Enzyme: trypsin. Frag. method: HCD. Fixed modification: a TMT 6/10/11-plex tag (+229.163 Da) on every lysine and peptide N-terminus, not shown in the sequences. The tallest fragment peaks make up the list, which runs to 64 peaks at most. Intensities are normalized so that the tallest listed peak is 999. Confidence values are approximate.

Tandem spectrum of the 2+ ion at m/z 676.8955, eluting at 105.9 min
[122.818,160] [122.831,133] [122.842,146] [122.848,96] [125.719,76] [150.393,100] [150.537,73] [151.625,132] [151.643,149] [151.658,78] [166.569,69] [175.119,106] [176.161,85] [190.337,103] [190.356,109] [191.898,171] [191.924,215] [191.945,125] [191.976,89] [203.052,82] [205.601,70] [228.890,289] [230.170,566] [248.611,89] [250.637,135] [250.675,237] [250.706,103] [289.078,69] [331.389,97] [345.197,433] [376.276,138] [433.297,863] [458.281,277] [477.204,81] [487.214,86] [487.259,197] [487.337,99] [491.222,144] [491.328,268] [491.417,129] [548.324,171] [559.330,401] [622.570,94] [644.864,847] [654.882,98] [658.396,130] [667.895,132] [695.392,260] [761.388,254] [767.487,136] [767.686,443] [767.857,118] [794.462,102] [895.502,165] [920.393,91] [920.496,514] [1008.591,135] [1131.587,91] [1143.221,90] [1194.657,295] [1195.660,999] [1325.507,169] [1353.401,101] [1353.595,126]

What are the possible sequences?
#1 DLTVFDGK (confidence 99%)

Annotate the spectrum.
230.170 tag ion, 345.197 b1, 376.276 y1, 433.297 y2, 458.281 b2, 548.324 y3, 559.330 b3, 658.396 b4, 667.895 parent-H2O^2, 695.392 y4, 794.462 y5, 895.502 y6, 920.496 b6, 1008.591 y7

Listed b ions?
b1, b2, b3, b4 and b6.

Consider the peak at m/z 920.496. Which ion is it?
m/z 920.496 represents b6, namely the first 6 residues (DLTVFD), charge 1+.

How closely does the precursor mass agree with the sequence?
From the calculated m/z, 676.8949, an error of +0.8 ppm follows.

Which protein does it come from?
DNA polymerase I (polA, A0AAC9Q253), residues 373 to 380.